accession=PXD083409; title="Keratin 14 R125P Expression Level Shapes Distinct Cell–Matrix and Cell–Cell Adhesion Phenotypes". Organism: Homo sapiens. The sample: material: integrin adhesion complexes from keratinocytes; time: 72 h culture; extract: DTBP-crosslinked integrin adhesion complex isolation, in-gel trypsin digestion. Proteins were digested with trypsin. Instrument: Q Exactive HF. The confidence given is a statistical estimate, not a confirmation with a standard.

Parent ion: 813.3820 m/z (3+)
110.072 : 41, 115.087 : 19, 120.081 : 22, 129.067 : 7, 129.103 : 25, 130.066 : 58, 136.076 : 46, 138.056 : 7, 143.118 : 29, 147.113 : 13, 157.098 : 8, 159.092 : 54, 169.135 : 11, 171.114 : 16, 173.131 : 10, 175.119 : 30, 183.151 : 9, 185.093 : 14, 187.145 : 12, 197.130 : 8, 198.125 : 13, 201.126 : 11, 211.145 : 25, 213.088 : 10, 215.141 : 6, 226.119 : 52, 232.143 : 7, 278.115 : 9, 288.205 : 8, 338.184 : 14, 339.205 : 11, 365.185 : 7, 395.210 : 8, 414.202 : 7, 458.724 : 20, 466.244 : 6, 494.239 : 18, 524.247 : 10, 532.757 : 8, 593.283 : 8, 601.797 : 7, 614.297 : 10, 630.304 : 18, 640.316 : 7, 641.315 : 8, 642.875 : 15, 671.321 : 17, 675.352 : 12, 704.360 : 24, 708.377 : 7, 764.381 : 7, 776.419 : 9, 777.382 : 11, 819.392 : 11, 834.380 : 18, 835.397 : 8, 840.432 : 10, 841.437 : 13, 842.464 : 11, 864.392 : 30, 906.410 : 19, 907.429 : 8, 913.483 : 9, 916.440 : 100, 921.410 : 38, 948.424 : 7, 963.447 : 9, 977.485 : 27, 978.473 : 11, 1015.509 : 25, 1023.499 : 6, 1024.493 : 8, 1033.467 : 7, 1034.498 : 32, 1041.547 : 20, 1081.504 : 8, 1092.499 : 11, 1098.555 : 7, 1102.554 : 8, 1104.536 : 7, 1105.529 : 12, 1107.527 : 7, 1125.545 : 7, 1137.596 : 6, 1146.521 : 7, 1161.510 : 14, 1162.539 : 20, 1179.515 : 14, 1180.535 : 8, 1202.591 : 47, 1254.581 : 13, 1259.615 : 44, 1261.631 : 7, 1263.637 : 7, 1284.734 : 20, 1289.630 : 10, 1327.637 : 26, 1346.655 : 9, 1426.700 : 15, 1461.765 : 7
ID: LNEHPSNNWSPQLSYFE[Carbamidomethyl]YR (0.75)
Observed mass: 2437.124 Da
Identified fragments: 110.07 immonium H; 120.08 immonium F; 136.08 immonium Y; 159.09 immonium W; 175.12 y1; 338.18 y2; 339.21 int. PQL; 466.24 a4; 494.24 b4; 524.25 y3; 630.30 y9(2+); 671.32 y4; 834.38 y5; 906.41 b8; 921.41 y6; 1034.50 y7; 1092.50 b9; 1161.51 b10-H2O; 1162.54 y8; 1179.52 b10; 1259.62 y9; 1346.66 y10